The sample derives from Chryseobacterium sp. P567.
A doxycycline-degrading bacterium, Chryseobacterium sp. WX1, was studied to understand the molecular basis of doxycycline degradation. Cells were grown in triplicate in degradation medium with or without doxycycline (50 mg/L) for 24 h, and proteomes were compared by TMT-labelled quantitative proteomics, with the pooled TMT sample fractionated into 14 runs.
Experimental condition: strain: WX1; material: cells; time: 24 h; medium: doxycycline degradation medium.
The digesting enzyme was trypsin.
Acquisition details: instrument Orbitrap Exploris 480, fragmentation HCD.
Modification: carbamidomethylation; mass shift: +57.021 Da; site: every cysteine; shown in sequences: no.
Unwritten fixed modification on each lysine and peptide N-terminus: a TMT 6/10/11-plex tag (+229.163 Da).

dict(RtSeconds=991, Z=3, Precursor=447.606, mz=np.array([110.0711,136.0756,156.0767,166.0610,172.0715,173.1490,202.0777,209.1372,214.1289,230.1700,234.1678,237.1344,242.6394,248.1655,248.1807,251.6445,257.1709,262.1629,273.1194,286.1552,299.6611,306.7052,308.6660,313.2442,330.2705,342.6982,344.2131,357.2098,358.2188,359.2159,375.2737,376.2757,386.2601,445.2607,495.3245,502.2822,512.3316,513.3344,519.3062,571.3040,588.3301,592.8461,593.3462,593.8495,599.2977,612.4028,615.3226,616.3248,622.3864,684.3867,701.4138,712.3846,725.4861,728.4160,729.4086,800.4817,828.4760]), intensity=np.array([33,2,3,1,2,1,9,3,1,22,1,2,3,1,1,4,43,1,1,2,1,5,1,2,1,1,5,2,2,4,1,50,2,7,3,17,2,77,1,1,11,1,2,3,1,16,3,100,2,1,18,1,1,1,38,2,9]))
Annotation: y1 = 376.2757, y2 = 513.3344, y2++ = 257.1709, y3 = 612.4028, y3++ = 306.7052, y4 = 725.4861, b1 = 344.2131, b2 = 445.2607, b3 = 502.2822, b4 = 616.3248, b5 = 729.4086, b6 = 828.4760, y2-H2O = 495.3245, b4-NH3 = 599.2977, b5-NH3 = 712.3846, a4 = 588.3301, a5 = 701.4138, a6 = 800.4817, int. GN = 172.0715, int. VH = 237.1344, int. TGN = 273.1194, H immonium = 110.0711, tag ion = 230.1700
Match: NTGNIVHK, 99%
PTMs: only the fixed ones
Chemical formula: C53[13C]8H103N15[15N]2O16
Cleavage: one end was not made by the enzyme
Order taken from the database: none